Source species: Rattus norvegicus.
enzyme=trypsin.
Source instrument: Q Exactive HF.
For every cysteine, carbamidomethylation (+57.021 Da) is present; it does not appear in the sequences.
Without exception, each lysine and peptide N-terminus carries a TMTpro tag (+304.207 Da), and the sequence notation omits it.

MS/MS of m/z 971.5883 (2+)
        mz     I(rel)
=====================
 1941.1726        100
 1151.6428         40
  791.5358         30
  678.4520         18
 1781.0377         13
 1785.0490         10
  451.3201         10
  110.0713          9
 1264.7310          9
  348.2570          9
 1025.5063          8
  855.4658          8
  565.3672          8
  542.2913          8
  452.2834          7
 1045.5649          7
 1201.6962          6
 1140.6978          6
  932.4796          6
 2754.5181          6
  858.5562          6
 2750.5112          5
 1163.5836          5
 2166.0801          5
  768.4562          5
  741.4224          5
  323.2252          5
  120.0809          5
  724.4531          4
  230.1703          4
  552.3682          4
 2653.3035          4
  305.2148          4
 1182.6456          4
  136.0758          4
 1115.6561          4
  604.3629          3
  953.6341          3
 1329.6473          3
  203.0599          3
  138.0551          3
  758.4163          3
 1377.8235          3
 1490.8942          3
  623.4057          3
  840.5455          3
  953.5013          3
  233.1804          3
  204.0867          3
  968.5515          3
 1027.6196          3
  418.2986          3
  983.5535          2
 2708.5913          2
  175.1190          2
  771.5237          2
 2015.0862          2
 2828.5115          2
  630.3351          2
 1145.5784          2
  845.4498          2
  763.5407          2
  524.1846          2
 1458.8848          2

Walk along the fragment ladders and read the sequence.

Precursor m/z 971.5883, charge 2+, neutral mass 1941.162 Da.

y ladder from the C-terminus, baseline water + proton = 19.018:
y1 451.3201: +432.3023 = K(+304.21)
y2 552.3682: +101.0481 = T
y3 623.4057: +71.0375 = A
y4 724.4531: +101.0474 = T
y6 983.5535: +259.1004 = possibly C(+57.02) + V, or M + Q
y8 1151.6428: +168.0893 = possibly A + P
y9 1264.7310: +113.0882 = L/I
y10 1377.8235: +113.0925 = L/I
y11 1490.8942: +113.0707 = L/I
Intact peptide (MH+) less the final y ion: 451.28 = F with the terminal +304.21

In the b series, reading runs from the N-terminus and begins at a proton (1.007):
b1 452.2834: +451.2761 = F with the terminal +304.21
b2 565.3672: +113.0838 = L/I
b3 678.4520: +113.0848 = L/I
b4 791.5358: +113.0838 = L/I

Combined: FLLL{168.0893}{259.1004}TATK. These steps give only the mass of each gap. Read L as L or I.

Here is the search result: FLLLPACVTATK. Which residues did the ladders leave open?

The gap of 168.0893 is PA, calculated 168.090.
The gap of 259.1004 is C(cam)V, calculated 259.099.
Peptide mass: 1941.162 Da (calculated).

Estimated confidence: 99%
Peak annotations: 451.3201 (y1); 552.3682 (y2); 623.4057 (y3); 724.4531 (y4); 983.5535 (y6); 1151.6428 (y8); 1264.7310 (y9); 1377.8235 (y10); 1490.8942 (y11); 452.2834 (b1); 565.3672 (b2); 678.4520 (b3); 791.5358 (b4); 763.5407 (a4); 120.0809 (immonium F); 305.2148 (tag ion)